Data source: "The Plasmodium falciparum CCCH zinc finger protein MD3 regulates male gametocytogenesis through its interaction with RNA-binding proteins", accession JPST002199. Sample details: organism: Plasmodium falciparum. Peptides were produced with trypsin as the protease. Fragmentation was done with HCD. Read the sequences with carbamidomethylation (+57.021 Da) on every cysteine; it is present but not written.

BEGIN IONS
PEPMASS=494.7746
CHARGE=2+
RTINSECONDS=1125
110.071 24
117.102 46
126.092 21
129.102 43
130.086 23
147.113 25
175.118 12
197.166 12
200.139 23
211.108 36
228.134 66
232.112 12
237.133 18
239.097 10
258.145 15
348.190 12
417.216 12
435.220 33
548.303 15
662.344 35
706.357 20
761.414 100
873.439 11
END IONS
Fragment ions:
147.113  y1 +K
348.190  y3 +NS
435.220  y4 +S
548.303  y5 +I
662.344  y6 +N
761.414  y7 +V
228.134  b2 +VQ
129.102  y1-H2O
130.086  y1-NH3
211.108  b2-NH3
200.139  a2
Candidate sequences:
1. VQVNISNSK (0.99)
Modifications: none | Monoisotopic mass: 987.5349 Da | Mass error: -0.3 ppm | Intensity explained: 66% | Bonds covered: 6 of 8 | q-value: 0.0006